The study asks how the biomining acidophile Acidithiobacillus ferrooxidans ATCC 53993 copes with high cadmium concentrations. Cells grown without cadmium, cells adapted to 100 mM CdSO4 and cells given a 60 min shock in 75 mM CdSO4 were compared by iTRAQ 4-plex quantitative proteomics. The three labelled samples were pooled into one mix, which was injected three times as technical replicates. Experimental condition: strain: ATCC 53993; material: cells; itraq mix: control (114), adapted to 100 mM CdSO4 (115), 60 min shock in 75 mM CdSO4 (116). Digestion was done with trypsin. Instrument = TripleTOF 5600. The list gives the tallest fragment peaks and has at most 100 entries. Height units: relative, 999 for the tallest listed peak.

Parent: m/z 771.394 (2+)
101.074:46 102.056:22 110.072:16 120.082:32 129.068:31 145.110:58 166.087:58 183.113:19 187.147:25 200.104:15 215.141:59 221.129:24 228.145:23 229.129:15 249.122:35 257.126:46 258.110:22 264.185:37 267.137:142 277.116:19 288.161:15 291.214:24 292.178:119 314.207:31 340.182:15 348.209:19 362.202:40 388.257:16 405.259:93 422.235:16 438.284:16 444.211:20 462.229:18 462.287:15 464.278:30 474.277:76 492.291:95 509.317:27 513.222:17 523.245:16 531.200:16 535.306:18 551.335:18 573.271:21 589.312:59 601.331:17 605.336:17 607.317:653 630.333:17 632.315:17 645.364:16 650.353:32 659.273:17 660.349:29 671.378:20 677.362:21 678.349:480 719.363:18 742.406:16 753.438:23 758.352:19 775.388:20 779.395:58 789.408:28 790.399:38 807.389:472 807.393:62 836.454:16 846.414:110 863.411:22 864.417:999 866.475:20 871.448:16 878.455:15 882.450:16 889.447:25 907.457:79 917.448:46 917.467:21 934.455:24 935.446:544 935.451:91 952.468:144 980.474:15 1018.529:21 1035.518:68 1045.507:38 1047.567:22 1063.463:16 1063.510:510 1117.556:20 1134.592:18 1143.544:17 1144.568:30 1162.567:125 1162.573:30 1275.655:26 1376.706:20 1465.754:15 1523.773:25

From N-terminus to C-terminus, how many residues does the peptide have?
13 residues in total.

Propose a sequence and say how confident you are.
1. [iTRAQ4plex]-FLSDAEGAQVLTF 99%

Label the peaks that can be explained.
864.42 is b7, 607.32 is b4, 1063.51 is b9, 678.35 is b5, 267.14 is y2, 292.18 is b1, 846.41 is b7-H2O, 492.29 is b3, 405.26 is b2, 935.45 is b8, 907.46 is a8, 474.28 is b3-H2O, 1035.52 is a9, 807.39 is b6, 589.31 is b4-H2O, 779.40 is a6, 166.09 is y1, 917.45 is b8-H2O, 362.20 is y3-H2O, 1045.51 is b9-H2O, 264.19 is a1, 249.12 is y2-H2O, 650.35 is a5, 120.08 is F immonium, 314.21 is int VLT, 1144.57 is b10-H2O, 1162.57 is b10, 660.35 is b5-H2O, 1275.66 is b11, 917.47 is y9-H2O, 1376.71 is b12

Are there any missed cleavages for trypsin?
No site was missed.

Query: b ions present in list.
b1, b2, b3, b4, b5, b6, b7, b8, b9, b10, b11 and b12.